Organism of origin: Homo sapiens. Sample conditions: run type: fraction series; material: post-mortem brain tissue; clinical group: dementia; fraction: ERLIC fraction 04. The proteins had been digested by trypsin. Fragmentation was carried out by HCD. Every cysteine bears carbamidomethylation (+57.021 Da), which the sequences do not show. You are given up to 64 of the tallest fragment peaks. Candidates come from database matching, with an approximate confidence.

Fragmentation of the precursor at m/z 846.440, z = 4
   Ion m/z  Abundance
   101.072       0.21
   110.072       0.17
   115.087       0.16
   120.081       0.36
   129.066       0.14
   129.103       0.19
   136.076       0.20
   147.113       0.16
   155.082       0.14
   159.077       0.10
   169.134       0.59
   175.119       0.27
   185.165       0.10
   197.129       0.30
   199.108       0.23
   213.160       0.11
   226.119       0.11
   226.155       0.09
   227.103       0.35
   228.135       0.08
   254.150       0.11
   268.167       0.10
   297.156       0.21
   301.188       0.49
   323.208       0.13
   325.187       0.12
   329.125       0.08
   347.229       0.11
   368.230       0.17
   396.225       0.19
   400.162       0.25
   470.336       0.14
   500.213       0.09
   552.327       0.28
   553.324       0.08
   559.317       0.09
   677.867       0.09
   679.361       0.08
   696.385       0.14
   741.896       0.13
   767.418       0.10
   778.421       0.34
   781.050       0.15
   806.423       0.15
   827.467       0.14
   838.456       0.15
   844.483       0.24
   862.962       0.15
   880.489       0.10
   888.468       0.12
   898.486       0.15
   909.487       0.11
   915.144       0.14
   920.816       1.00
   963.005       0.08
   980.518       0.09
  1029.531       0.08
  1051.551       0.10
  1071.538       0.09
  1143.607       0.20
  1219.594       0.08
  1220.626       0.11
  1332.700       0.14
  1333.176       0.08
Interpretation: AGAPVPEPPKEEQQQALEQFAAAAAHSTPVRR with an M+1 precursor (confidence 0.80); or AGAPVPEPPKEEQQQ[Deamidated]ALEQFAAAAAHSTPVRR (confidence 0.10)
From protein: Band 4.1-like protein 3 (EPB41L3, Q9Y2J2) | Position in protein: 29-60 | Precursor neutral mass: 3381.731 Da (M+1 peak)
Fragment annotation (best match): 175.119 y1 | 677.867 y13(2+) | 741.896 y14(2+) | 806.423 y15(2+) | 862.962 y16(2+) | 898.486 y17(2+) | 1219.594 y22(2+) | 888.468 y24(3+) | 920.816 y25(3+) | 129.066 b2 | 297.156 b4 | 396.225 b5 | 101.072 a2 | 368.230 a5 | 226.119 internal-GAP | 268.167 internal-APV | 323.208 internal-PPK | 325.187 internal-GAPV | 110.072 imm H | 120.081 imm F